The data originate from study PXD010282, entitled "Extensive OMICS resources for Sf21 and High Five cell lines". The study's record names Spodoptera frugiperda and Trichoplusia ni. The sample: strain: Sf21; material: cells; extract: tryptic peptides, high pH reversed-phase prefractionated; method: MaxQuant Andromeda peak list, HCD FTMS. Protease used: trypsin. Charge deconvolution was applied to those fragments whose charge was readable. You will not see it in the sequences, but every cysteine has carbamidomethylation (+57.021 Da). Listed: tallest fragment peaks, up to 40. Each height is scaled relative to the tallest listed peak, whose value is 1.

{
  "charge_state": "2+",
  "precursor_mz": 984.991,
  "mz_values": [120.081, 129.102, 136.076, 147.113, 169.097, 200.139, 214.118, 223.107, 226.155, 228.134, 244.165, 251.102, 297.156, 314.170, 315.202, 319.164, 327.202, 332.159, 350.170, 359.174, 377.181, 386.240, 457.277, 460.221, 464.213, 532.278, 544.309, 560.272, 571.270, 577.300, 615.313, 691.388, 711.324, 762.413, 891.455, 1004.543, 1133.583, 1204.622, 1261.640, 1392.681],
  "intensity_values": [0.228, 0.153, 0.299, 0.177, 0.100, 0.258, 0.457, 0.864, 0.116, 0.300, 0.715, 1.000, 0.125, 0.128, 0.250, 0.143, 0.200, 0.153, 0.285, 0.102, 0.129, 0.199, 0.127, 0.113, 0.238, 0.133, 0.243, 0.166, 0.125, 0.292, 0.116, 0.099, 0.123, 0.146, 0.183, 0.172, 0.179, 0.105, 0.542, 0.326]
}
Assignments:
147.113  y1
244.165  y2
315.202  y3
386.240  y4
457.277  y5
544.309  y6
762.413  y8
891.455  y9
1004.543  y10
1133.583  y11
1204.622  y12
1261.640  y13
1392.681  y14
251.102  b2
350.170  b3
464.213  b4
577.300  b5
129.102  y1-H2O
226.155  y2-H2O
332.159  b3-H2O
560.272  b5-NH3
223.107  a2
169.097  internal AP
200.139  internal NL-CO
214.118  internal VN
228.134  internal NL
314.170  internal AEL
327.202  internal VNL
359.174  internal NLM
377.181  internal YVN
120.081  F immonium
136.076  Y immonium
Proposed sequence: SYVNLMGAELEAFSAAAPK
Estimated confidence: 0.99
Explained intensity: 90%
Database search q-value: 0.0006
Neutral mass: 1967.967 Da
Order taken from the database: S1-Y2, A12-F13